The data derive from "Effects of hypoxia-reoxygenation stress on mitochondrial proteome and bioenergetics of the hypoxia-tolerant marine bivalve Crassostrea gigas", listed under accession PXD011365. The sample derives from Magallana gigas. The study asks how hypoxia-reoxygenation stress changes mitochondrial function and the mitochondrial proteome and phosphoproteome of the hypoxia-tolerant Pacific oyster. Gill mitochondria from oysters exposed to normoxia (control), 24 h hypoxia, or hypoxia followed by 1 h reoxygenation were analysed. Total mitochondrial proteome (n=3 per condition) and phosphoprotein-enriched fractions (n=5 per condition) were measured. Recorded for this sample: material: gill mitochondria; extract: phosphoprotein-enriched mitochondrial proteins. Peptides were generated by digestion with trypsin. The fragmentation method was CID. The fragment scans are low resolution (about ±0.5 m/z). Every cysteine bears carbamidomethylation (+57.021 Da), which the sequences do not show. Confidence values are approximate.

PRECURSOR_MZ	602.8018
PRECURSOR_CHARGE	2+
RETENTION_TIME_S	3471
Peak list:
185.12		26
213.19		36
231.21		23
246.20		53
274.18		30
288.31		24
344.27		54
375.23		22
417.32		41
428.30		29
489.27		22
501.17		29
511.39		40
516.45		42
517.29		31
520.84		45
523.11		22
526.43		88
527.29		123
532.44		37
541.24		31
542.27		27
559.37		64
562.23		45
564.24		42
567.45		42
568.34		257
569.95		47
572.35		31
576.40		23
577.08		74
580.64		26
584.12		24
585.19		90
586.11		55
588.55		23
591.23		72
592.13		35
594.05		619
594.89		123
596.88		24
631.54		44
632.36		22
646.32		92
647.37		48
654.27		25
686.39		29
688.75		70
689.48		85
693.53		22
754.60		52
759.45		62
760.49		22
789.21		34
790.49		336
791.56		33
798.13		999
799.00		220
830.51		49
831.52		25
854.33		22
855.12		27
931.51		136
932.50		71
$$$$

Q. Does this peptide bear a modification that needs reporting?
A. No reportable modification.

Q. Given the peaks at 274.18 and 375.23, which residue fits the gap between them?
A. The residue mass of threonine (T) is 101.05, which matches the gap of 101.05.

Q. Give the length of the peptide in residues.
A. 10 residues in total.

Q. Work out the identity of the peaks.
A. y4 517.29, y5 646.32, y6 759.45, y7 830.51, y8 931.51, b2 274.18, b3 375.23, b5 559.37, b4-H2O 428.30, b5-H2O 541.24, a2 246.20, precursor-H2O(2+) 594.05, y5+i 647.37, y6+i 760.49, y7+i 831.52, y8+i 932.50

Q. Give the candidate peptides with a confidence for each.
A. CITAIENVER
ID confidence: 99%
Alternatives: none found

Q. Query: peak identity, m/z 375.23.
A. It is b3 at m/z 375.23: the first 3 residues (CIT), charge 1+.

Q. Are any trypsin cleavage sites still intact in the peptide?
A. Zero.